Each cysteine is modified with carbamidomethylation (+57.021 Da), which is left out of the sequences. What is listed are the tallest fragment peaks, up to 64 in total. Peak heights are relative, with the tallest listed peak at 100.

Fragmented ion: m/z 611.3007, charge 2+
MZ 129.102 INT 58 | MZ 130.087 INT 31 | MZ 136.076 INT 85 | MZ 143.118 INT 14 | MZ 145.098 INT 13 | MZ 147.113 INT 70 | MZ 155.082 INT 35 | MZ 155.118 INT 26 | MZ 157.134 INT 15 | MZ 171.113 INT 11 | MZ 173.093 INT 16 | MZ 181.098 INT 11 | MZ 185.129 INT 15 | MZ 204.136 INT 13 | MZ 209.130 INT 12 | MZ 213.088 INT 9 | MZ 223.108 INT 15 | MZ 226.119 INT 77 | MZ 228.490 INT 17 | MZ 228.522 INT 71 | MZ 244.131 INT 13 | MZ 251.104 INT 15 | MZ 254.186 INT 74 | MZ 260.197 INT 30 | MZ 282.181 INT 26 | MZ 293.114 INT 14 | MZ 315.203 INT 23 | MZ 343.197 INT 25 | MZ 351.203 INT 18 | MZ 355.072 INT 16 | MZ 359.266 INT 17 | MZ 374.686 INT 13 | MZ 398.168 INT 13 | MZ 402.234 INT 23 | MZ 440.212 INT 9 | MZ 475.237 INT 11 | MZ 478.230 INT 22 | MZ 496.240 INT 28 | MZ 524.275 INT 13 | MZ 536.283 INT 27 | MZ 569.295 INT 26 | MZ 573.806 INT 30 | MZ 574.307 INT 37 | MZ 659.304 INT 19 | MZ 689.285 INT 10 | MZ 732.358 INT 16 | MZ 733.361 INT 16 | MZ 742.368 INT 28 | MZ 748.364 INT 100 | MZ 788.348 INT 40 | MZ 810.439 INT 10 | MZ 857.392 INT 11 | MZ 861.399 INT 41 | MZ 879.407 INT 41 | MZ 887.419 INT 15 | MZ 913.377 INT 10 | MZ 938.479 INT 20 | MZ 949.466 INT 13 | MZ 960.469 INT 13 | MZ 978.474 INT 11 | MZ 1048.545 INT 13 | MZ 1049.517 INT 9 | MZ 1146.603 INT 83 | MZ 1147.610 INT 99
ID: none found

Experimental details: Taxon: Homo sapiens. Recorded for this sample: strain: A549; material: cells. The peptides result from digestion with trypsin. The measurements used Orbitrap Exploris 480 as the mass spectrometer and HCD for fragmentation.